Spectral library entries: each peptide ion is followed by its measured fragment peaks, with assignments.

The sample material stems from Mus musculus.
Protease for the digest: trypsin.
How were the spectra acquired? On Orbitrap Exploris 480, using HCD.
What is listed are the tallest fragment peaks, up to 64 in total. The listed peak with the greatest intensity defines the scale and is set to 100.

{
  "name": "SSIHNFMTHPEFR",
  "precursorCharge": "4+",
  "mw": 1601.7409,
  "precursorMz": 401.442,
  "Mz": [110.0712,115.0867,120.0806,129.0659,129.1019,130.0860,132.0805,136.0755,141.1021,143.1177,147.0764,147.1124,157.1334,159.0915,166.0610,169.0970,170.0598,173.1282,175.0702,175.1188,185.1281,185.1640,201.1232,209.1402,233.1644,234.1235,235.1190,239.1121,244.1650,251.1496,252.1082,260.1964,261.0895,262.1186,272.1717,274.6446,322.1870,338.1833,343.1741,375.1991,384.7046,393.2179,437.2219,439.2040,451.2300,488.2873,531.2541,542.3282,548.2820,599.3407,613.2558,616.3653,617.3309,630.3987,635.3496,637.3083,638.3036,685.3435,689.3967,706.3878,736.3777,786.3872,917.4326,1064.4861],
  "int": [100,7,32,7,10,7,8,7,15,13,13,13,29,20,11,13,28,21,5,21,7,5,12,4,6,12,16,4,28,6,9,5,5,5,6,20,24,4,5,6,4,5,10,12,13,10,5,9,63,13,6,9,18,7,29,16,6,9,7,31,16,10,7,4],
  "annotation": ["Imm-H","","Imm-F","","","","","","","","a(2)","","","","","","","","b(2)","y(1)","","","","","","","","","","","","","","","","y(4)++","y(2)","int. SIH","y(5)++","","","","","y(10)+++","y(3)","","y(4)-NH3","","y(4)","","","","","","","","","y(5)","","","","y(6)","y(7)",""]
}
Certainty: confident

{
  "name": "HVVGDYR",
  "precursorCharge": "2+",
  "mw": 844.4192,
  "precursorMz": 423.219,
  "Mz": [110.0711,112.0873,120.0811,129.1022,130.0862,131.1179,133.0606,136.0756,147.1127,158.0926,164.1178,166.0615,175.1189,197.1287,209.0555,209.1399,227.0655,237.1344,240.1335,242.1506,244.0930,251.1033,258.1451,269.1239,273.1327,275.1716,284.1029,287.1362,301.1289,304.1615,338.1818,341.6848,350.0995,357.1844,357.6905,363.1868,405.2130,406.1898,417.2454,432.2203,453.2088,499.3038,519.2549,545.3052,546.2958,568.2338,586.3078,591.3044,603.3087,604.3266,605.3196,609.2988,610.3145,626.3600,627.3654,669.4067,670.4077,683.2596,698.4056,708.3660,714.3401,715.3568,716.3948,732.3907],
  "int": [58,5,7,56,33,13,49,72,39,8,6,7,57,6,6,34,11,17,9,7,12,6,11,6,8,15,6,7,15,25,41,19,8,6,8,6,6,6,31,8,15,9,6,39,16,16,7,9,100,15,7,21,7,11,28,9,30,22,16,12,19,13,6,7],
  "annotation": ["Imm-H","Imm-R-NH3","","","","","","Imm-Y","","y(1)-NH3","","","y(1)","","","a(2)","","b(2)","","","","","","","","","","","","","y(2)","","","","","","","","","","y(3)","","","","","","","","","","","y(5)","","","","","","","","y(6)","","","",""]
}
Certainty: probable

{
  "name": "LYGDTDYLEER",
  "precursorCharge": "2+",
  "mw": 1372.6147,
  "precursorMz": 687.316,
  "Mz": [121.9450,129.1021,136.0755,147.1129,157.1333,175.1188,185.1281,200.1390,201.0866,215.1385,217.1360,221.0919,226.1184,240.1338,243.1332,245.1311,246.1810,249.1592,276.1549,277.1542,286.1783,304.1608,313.1508,314.1707,316.1679,336.1186,352.1882,369.2149,374.1738,375.2243,399.2605,408.2158,417.2183,427.2558,429.2511,433.2040,441.2064,445.2101,465.2724,482.2977,503.2832,542.2568,546.2867,552.2349,570.2507,590.3143,641.3231,661.3488,669.3197,709.3499,718.3721,775.4344,797.4164,815.4240,824.3772,925.4247,946.4641,1040.4512,1059.5465,1079.4648,1097.4734,1131.6473,1188.5900,1260.5382],
  "int": [4,22,87,3,14,12,34,5,11,11,5,3,3,3,22,8,4,61,5,10,3,13,3,64,7,6,9,3,3,3,6,8,3,12,5,7,6,10,5,3,5,3,8,3,21,7,4,3,13,30,9,7,5,100,13,30,15,12,5,6,94,3,3,21],
  "annotation": ["","","Imm-Y","","","y(1)","","","","int. LE-CO","","int. YG","","","int. LE","","","a(2)","","b(2)","","y(2)","","","b(3)-H2O","int. YGD","","","","","","","","","","y(3)","","","","","","","y(4)","","","","","","","y(5)","","","","","y(6)","y(7)","","y(8)","","y(9)-H2O","y(9)","","","y(10)"]
}
Certainty: confident